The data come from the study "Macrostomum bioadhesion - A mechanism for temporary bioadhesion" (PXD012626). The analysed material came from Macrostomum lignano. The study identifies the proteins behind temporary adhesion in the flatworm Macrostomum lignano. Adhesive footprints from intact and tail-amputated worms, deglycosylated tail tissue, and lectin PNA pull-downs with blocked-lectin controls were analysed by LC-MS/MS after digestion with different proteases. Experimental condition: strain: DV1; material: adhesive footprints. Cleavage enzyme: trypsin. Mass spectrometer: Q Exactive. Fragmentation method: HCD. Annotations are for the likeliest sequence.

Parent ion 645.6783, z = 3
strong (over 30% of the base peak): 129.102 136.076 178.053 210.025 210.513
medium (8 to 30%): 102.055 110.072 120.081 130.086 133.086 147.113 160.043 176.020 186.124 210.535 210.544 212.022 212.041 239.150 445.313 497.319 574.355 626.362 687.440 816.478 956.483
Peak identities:
  147.113 y1+
  445.313 y4+
  574.355 y5+
  687.440 y6+
  816.478 y7+
  497.319 b4+
  626.362 b5+
  956.483 b8+
  130.086 y1-NH3+
  129.102 a1+
  186.124 GK internal
  102.055 immonium E
  136.076 immonium Y
Possible peptides:
#1 [+57.0215]-VRALEESNYELEGKIK, tentative
Neutral mass: 1934.013 Da